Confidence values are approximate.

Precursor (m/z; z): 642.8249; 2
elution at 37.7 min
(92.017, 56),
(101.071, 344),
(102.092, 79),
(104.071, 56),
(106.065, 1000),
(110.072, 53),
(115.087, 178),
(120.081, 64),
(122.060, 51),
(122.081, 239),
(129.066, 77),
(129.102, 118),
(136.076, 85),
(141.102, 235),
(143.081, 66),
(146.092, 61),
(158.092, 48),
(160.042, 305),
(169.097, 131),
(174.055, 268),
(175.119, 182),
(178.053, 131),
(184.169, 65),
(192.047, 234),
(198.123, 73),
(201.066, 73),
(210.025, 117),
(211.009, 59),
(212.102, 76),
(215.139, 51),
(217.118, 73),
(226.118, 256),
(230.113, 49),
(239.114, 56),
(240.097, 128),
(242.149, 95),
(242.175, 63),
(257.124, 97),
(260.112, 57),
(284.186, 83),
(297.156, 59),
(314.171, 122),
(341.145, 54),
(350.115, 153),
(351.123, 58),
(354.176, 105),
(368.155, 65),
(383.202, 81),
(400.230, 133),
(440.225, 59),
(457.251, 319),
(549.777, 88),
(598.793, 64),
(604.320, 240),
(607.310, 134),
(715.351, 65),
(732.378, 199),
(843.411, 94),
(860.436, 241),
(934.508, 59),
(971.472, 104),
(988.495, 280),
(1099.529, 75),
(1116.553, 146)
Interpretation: APQQQQFGPGAR
Match confidence: 0.99
Not ruled out: nothing close
Modified residues: none | Calculated monoisotopic mass: 1283.6371 Da | Mass error: -1.4 ppm | Backbone bonds with an ion: 9 of 11 | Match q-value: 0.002 | Taxon: Mycolicibacterium smegmatis | Neutral mass: 1283.635 Da
Ion assignments: 101.071 -> Imm-Q, 120.081 -> Imm-F, 141.102 -> a2, 158.092 -> y1-NH3, 169.097 -> b2, 175.119 -> y1, 212.102 -> internal GPG, 226.118 -> internal PGA, 297.156 -> b3, 354.176 -> internal PQQ, 383.202 -> y4-NH3, 400.230 -> y4, 440.225 -> y5-NH3, 457.251 -> y5, 598.793 -> y11-NH3++, 604.320 -> y6, 607.310 -> y11++, 715.351 -> y7-NH3, 732.378 -> y7, 843.411 -> y8-NH3, 860.436 -> y8, 971.472 -> y9-NH3, 988.495 -> y9, 1099.529 -> y10-NH3, 1116.553 -> y10

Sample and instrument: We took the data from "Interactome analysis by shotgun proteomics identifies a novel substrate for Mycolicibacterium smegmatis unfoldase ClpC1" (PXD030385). Sample: Mycolicibacterium smegmatis MC2 155. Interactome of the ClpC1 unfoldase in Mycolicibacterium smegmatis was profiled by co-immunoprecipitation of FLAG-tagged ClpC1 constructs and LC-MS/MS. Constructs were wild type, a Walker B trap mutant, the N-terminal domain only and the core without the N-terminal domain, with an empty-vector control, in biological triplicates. Sample details: strain: MC2155; treatment: anti-FLAG co-immunoprecipitation. Cleaved with trypsin. For these measurements the instrument was Q Exactive.